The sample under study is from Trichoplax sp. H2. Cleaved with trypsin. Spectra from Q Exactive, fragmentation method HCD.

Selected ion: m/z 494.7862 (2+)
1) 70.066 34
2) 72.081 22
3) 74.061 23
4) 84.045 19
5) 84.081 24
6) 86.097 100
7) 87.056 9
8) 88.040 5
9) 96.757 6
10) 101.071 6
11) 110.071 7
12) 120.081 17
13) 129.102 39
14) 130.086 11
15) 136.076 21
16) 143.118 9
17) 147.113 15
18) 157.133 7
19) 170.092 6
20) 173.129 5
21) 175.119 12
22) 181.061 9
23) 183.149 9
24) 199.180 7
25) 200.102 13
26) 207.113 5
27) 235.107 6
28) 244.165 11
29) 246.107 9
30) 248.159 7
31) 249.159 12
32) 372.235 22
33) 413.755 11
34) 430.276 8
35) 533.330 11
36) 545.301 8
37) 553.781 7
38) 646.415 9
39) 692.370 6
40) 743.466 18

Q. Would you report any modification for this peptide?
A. None.

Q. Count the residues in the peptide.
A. 10 residues.

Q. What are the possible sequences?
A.
  SGTPLTALTK - 99%

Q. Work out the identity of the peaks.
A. 70.066: immonium P | 74.061: immonium T | 84.081: immonium K-NH3 | 86.097: immonium L/I | 129.102: y1-H2O | 130.086: y1-NH3 | 147.113: y1 | 246.107: b3 | 248.159: y2 | 372.235: y7 2+ | 413.755: y8-H2O 2+ | 533.330: y5 | 646.415: y6 | 743.466: y7